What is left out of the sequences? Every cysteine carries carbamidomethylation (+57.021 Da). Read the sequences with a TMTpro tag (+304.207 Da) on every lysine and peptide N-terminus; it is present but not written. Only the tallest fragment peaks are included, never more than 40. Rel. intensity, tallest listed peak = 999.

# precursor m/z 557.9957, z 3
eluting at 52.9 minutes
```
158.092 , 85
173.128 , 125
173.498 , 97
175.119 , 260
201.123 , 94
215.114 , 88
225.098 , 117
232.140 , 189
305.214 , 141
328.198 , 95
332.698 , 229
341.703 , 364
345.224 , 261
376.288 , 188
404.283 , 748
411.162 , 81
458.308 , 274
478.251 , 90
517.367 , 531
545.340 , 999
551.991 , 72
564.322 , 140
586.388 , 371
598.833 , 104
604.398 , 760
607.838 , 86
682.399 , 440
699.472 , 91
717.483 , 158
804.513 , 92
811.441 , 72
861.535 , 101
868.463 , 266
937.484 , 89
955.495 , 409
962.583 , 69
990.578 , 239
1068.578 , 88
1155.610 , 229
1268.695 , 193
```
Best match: VISLSGEHSIIGR (99%)
Mods: only the fixed ones; Chemical formula: C67[13C]7H127N19[15N]2O22; Theoretical neutral mass: 1670.9640 Da; Mass error: +0.8 ppm; Matched intensity: 99%; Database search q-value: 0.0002; Measured neutral mass: 1670.965 Da; Order not shown by the fragments: none
Fragment assignments:
* 545.340 = y(5)
* 604.398 = b(3)
* 404.283 = b(1)
* 517.367 = b(2)
* 682.399 = y(6)
* 955.495 = y(9)
* 586.388 = b(3)-H2O
* 341.703 = y(6)^2+
* 458.308 = y(4)
* 868.463 = y(8)
* 345.224 = y(3)
* 175.119 = y(1)
* 990.578 = b(7)
* 332.698 = y(6)-H2O^2+
* 1155.610 = y(11)
* 1268.695 = y(12)
* 232.140 = y(2)
* 376.288 = a(1)
* 717.483 = b(4)
* 305.214 = whole tag
* 564.322 = b(8)^2+
* 173.128 = int(IS-CO)
* 225.098 = int(HS)
* 598.833 = b(9)-H2O^2+
* 861.535 = b(6)
* 328.198 = y(3)-NH3
* 201.123 = int(IS)
* 804.513 = b(5)
* 699.472 = b(4)-H2O
* 478.251 = y(9)^2+
* 937.484 = y(9)-H2O
* 1068.578 = y(10)
* 215.114 = y(2)-NH3
* 607.838 = b(9)^2+
* 158.092 = y(1)-NH3
* 411.162 = int(SGEH)
* 551.991 = p-H2O^3+
* 811.441 = y(7)
* 962.583 = a(7)

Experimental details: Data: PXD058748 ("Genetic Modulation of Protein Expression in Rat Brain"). Sampled organism(s): Rattus norvegicus. The sample: material: whole brain. Protease for the digest: trypsin. MS/MS on Orbitrap Fusion, fragmentation by HCD.